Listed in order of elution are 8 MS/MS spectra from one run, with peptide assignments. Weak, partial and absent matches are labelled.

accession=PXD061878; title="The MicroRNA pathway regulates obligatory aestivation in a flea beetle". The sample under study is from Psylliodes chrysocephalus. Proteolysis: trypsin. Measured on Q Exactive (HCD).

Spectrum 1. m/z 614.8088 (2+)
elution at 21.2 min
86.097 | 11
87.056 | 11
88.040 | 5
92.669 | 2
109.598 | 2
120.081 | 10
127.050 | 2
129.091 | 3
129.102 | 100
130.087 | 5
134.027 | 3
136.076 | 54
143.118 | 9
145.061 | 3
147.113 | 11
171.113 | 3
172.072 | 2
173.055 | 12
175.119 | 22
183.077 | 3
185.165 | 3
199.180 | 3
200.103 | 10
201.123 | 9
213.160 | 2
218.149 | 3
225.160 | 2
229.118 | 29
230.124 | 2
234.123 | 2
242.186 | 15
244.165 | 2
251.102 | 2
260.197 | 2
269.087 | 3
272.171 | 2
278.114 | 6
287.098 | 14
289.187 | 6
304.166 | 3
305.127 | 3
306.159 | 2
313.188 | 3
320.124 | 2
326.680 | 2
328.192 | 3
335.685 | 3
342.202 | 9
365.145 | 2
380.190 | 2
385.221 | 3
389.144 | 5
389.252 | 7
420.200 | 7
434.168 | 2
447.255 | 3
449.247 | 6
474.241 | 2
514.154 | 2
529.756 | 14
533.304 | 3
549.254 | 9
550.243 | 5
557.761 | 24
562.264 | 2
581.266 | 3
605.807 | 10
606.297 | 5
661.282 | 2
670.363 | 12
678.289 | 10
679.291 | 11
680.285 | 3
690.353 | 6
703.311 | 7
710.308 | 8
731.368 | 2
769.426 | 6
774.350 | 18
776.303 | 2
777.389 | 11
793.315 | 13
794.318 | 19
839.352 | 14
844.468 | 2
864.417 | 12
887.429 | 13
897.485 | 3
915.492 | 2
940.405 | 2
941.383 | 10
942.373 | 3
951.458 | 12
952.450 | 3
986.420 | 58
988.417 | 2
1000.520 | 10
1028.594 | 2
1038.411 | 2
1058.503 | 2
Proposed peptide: LKFEEYNER at M+1, 99%
Annotated peaks: Imm-L/I (86.097); Imm-N (87.056); Imm-F (120.081); Imm-Y (136.076); y1 (175.119); b2-NH3 (225.160); b2 (242.186); b3 (389.252); y8++ (557.761); y4 (581.266); y5 (710.308); y6 (839.352); y7 (986.420)

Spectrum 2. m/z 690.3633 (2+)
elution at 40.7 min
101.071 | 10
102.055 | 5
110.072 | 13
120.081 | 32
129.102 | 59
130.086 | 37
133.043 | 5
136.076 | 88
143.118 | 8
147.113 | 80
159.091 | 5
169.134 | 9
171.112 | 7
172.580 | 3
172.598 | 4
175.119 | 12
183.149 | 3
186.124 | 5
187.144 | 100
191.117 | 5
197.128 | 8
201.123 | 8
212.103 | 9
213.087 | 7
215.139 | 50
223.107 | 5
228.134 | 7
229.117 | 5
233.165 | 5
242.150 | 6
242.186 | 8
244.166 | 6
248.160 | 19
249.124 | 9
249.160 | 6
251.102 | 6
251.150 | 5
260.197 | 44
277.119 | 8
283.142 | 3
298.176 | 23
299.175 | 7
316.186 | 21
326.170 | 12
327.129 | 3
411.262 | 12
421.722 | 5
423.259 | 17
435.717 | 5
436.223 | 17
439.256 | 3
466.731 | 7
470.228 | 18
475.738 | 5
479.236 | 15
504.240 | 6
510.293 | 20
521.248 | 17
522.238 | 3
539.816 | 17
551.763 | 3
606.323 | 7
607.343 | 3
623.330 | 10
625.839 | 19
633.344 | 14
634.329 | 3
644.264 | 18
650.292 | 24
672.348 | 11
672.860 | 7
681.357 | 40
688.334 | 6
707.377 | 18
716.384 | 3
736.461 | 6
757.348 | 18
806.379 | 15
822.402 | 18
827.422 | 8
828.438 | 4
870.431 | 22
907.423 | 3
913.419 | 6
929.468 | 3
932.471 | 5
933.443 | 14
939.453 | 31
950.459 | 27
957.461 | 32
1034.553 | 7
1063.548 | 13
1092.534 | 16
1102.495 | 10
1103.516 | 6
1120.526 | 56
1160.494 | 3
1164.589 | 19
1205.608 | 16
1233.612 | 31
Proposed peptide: TLTIQDTGIGMTK at M+1, 90%
Annotated peaks: Imm-Q (101.071); y1-H2O (129.102); y1-NH3 (130.086); y1 (147.113); a2 (187.144); b2-H2O (197.128); b2 (215.139); internal-GIG (228.134); y2 (248.160); b3-H2O (298.176); b3 (316.186); b4-H2O (411.262); y4 (436.223); y9-H2O++ (466.731); y9++ (475.738); y6 (606.323); b6 (672.348); precursor-NH3++ (681.357); y7 (707.377); y8 (822.402); y9-NH3 (933.443); y9 (950.459); y10 (1063.548); y11 (1164.589)
Likely co-fragmented peptide: EGDRADLISYLK, charge 2, m/z 690.36; its peaks: y2 (260.197); y3 (423.259); y4 (510.293); b6 (644.264); y6 (736.461); b7 (757.348); b8 (870.431); b9 (957.461); b10 (1120.526); b11 (1233.612)

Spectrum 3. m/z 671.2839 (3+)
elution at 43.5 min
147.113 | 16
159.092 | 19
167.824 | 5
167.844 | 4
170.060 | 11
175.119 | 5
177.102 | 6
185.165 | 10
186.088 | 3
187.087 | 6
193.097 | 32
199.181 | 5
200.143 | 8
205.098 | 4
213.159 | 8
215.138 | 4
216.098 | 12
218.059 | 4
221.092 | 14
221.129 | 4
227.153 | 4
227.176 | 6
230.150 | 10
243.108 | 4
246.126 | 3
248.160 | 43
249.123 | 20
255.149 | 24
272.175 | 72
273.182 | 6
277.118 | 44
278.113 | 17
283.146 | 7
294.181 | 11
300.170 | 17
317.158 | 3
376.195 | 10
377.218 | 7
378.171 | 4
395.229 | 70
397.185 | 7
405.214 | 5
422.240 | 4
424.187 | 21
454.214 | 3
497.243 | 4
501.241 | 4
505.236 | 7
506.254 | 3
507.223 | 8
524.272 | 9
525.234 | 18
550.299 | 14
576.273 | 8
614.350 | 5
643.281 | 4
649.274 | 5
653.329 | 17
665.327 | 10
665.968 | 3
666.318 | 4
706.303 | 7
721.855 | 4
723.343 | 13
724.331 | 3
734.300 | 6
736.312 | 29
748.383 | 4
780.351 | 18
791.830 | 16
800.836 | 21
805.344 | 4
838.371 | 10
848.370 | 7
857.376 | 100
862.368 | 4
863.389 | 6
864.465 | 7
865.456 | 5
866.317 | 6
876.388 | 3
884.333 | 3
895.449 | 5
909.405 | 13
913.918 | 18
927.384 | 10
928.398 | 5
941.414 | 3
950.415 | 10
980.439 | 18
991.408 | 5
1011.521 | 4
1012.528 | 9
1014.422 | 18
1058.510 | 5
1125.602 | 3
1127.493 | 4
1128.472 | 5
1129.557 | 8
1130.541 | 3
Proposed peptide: GYGFGGGAGC[+57.0215]LSM[+15.9949]DDGAQFK at M+1, 99%
Annotated peaks: y1 (147.113); a2 (193.097); b2 (221.092); b3 (278.113); y2 (294.181); y3-NH3 (405.214); y3 (422.240); y5 (550.299); b8-H2O (649.274); y6 (665.327); y7 (780.351); y8-CH4SO (863.389); b10-H2O (866.317); b10 (884.333); y8 (927.384); y9-CH4SO (950.415); y9 (1014.422); y10 (1127.493)

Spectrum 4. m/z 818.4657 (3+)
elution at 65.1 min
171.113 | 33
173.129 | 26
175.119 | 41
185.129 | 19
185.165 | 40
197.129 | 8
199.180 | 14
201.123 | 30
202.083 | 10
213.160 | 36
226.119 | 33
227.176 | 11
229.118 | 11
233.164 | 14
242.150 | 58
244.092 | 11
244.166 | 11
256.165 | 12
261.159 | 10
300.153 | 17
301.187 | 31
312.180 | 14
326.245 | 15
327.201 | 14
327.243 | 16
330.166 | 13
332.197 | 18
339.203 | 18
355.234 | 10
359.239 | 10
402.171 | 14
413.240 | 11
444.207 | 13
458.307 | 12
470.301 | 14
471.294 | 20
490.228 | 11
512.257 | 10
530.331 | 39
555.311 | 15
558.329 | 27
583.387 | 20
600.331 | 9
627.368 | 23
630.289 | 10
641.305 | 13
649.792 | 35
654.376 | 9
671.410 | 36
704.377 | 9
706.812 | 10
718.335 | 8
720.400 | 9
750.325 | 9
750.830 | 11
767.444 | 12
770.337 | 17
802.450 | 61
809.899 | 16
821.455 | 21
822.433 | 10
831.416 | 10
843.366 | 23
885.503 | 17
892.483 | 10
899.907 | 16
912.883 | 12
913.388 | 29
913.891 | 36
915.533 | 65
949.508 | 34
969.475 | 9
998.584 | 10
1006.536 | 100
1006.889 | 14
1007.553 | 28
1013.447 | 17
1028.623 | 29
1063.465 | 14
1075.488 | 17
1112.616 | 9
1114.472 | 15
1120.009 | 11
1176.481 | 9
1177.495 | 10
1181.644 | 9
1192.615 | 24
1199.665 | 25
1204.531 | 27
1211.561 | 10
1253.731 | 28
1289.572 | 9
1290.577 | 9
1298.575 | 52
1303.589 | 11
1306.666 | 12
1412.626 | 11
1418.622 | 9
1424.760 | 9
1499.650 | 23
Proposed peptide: KEVIISGGTINSPQILMLSGIGPK at M+1, 99%
Annotated peaks: internal-SGG (202.083); y2 (244.166); y3 (301.187); internal-VII (326.245); b6-NH3++ (327.201); b3-H2O (339.203); internal-QIL (355.234); b4 (470.301); y5 (471.294); y6 (558.329); b5 (583.387); b12++ (600.331); y12++ (627.368); y7-NH3 (654.376); y7 (671.410); b14-NH3++ (704.377); y8 (802.450); b9 (885.503); y9 (915.533); b10 (998.584); y10 (1028.623); b11 (1112.616); b12-H2O (1181.644); b12 (1199.665); y12 (1253.731); b14 (1424.760)

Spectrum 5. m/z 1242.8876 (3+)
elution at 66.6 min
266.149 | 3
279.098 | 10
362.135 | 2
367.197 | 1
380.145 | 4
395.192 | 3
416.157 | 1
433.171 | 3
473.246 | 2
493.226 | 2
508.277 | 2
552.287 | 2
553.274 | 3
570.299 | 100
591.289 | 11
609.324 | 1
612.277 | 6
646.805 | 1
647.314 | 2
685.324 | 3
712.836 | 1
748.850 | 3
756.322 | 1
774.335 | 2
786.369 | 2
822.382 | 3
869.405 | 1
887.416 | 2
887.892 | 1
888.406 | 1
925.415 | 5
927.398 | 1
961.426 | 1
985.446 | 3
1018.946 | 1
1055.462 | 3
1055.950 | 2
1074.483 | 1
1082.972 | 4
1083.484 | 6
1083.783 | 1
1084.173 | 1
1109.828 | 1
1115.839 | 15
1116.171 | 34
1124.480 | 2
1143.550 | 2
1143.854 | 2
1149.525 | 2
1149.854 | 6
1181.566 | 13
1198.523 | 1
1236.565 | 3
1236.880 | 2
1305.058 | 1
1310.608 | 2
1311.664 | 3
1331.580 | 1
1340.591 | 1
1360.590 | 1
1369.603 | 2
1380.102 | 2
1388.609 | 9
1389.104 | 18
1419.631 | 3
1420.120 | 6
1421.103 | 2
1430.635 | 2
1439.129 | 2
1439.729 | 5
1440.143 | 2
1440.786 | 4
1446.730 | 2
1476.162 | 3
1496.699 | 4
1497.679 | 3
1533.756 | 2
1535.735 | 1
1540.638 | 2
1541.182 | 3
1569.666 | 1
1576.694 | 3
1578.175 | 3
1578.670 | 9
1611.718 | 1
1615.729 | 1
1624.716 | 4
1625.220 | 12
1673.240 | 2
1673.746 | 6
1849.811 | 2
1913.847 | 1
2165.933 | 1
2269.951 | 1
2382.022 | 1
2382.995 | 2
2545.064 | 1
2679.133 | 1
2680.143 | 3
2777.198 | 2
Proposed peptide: YDTPPAELTQ[+0.9840]NTFHGMFYDWEPVYHDPPSNR at M+1, 45%; YDTPPAELTQNTFHGMFYDWEPVYHDPPSNR at M+2, 25%; YDTPPAELTQN[+0.9840]TFHGMFYDWEPVYHDPPSNR at M+1, 20%
The 1 Da shift has two readings: isotope or deamidation.
Annotated peaks for the leading candidate: internal-PPA (266.149); b2 (279.098); b3-H2O (362.135); internal-TPPA (367.197); b3 (380.145); internal-PPAE (395.192); internal-YHD (416.157); y4 (473.246); y8++ (493.226); internal-PPAEL (508.277); y5-H2O (552.287); y5-NH3 (553.274); y5 (570.299); y10++ (591.289); internal-PPAELT (609.324); internal-PVYHD (612.277); y11-H2O++ (646.805); y6 (685.324); y12++ (748.850); b7-H2O (756.322); b7 (774.335); y7 (822.382); b8-H2O (869.405); b8 (887.416); y14++ (887.892); y15++ (961.426); y8 (985.446); y17++ (1055.462); y28+++ (1116.171); y29+++ (1149.854); y10 (1181.566); precursor-NH3+++ (1236.880); y21++ (1305.058); y11 (1310.608); y22-H2O++ (1360.590); y22++ (1369.603); y23++ (1420.120); y12 (1496.699); y25++ (1541.182); b26-H2O++ (1569.666); y26++ (1576.694); b26++ (1578.670); y13 (1611.718); y27++ (1625.220); b15 (1673.746); b21 (2545.064)

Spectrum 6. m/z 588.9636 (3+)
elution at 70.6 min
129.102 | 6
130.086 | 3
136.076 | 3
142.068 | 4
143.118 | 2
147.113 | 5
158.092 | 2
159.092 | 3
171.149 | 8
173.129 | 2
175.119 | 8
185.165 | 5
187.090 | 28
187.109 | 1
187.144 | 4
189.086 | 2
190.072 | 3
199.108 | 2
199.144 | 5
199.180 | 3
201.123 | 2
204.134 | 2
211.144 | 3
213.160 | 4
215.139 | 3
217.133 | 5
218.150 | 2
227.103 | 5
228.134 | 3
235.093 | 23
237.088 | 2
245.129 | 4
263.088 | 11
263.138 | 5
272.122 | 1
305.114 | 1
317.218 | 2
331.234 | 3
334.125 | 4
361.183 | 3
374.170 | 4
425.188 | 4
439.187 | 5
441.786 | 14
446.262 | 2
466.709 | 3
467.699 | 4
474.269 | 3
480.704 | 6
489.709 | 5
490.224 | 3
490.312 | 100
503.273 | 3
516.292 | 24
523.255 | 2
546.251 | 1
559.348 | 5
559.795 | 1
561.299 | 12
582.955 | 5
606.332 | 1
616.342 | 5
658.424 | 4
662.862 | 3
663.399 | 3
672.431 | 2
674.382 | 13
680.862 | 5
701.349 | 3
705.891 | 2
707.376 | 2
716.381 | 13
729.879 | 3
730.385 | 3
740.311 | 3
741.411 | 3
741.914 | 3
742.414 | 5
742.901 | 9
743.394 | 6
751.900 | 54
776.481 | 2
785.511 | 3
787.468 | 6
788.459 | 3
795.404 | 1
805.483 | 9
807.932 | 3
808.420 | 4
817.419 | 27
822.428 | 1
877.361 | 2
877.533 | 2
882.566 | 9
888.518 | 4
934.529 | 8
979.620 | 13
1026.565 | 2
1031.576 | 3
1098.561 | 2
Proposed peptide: none found

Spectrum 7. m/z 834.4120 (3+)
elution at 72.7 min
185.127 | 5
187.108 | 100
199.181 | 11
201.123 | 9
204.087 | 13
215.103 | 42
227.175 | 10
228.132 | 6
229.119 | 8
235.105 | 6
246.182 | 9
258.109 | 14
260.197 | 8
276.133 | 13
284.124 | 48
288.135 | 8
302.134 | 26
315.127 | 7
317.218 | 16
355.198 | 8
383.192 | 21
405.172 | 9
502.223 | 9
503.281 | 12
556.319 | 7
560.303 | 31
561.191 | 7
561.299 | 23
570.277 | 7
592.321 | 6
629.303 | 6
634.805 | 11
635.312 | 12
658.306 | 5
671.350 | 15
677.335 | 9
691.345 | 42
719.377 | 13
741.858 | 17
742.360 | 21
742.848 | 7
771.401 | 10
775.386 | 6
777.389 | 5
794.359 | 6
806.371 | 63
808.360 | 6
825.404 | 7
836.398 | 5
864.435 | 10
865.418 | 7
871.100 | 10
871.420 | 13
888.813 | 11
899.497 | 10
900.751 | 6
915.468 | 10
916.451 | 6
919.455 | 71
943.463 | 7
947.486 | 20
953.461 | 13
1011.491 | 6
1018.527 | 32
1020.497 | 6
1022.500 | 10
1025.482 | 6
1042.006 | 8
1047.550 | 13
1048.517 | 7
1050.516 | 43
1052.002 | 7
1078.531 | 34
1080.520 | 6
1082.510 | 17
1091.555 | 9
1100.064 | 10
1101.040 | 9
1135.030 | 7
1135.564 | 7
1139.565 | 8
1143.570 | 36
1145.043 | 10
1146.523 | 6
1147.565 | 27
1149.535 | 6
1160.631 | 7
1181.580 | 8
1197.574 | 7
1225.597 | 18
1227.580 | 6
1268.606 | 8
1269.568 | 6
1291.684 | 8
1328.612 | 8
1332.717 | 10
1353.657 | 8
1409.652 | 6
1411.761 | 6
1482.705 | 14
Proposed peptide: DVSVGGRPFYFQEVIDMGGEAVK at M+1, 99%
Annotated peaks: a2 (187.108); internal-EV-CO (201.123); b2 (215.103); internal-EV (229.119); y2 (246.182); internal-QE (258.109); internal-FQ (276.133); b3-H2O (284.124); b3 (302.134); y3 (317.218); b4-H2O (383.192); y5 (503.281); y6 (560.303); y12-H2O++ (629.303); b7 (671.350); b12++ (677.335); y7 (691.345); b13++ (741.858); b13++ isotope (742.360); y8 (806.371); b9 (915.468); y9 (919.455); y10 (1018.527); y19-NH3++ (1042.006); y19++ (1050.516); b10 (1078.531); y21++ (1143.570); y11 (1147.565); b11 (1225.597); b12 (1353.657); b13 (1482.705)

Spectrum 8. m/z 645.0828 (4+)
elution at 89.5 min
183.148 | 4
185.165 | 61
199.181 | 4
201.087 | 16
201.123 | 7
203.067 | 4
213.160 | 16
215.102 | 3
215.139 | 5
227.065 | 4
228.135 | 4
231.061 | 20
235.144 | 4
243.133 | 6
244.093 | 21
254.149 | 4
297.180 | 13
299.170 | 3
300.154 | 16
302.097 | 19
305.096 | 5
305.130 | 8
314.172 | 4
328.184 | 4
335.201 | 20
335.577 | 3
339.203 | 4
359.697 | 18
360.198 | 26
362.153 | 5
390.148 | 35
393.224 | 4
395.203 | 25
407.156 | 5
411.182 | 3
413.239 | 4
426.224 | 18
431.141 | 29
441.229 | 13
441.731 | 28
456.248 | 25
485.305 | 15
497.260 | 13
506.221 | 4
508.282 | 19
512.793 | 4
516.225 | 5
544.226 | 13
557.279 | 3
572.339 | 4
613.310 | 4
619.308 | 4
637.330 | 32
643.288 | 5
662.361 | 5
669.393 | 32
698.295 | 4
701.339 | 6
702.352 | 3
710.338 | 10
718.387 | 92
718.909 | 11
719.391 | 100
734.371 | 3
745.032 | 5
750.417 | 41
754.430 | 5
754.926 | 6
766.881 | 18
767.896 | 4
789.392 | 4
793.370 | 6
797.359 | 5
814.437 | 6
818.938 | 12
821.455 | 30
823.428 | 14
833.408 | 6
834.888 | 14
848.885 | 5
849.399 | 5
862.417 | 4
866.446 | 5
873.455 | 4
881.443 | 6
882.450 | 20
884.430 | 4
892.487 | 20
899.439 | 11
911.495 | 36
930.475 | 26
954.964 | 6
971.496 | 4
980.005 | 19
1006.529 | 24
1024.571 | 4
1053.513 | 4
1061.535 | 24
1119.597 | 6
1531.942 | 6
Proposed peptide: IVDQYVDVILEGILDGQPSPQIK plus a calcium ion in place of two protons (+37.947 Da), site not determined, 90%
Annotated peaks: a2 (185.165); b2 (213.160); internal-VDV (314.172); b3 (328.184); y6++ (335.201); internal-PQI (339.203); internal-DQY (407.156); b4 (456.248); y4 (485.305); internal-VDQY (506.221); y5 (572.339); b5 (619.308); y6 (669.393); b6-NH3 (701.339); y13++ (710.338); b6 (718.387); y14++ (766.881); y15-H2O++ (814.437); y15++ (823.428); b7 (833.408); y17++ (930.475); y18-NH3++ (971.496); y18++ (980.005); y19++ (1061.535)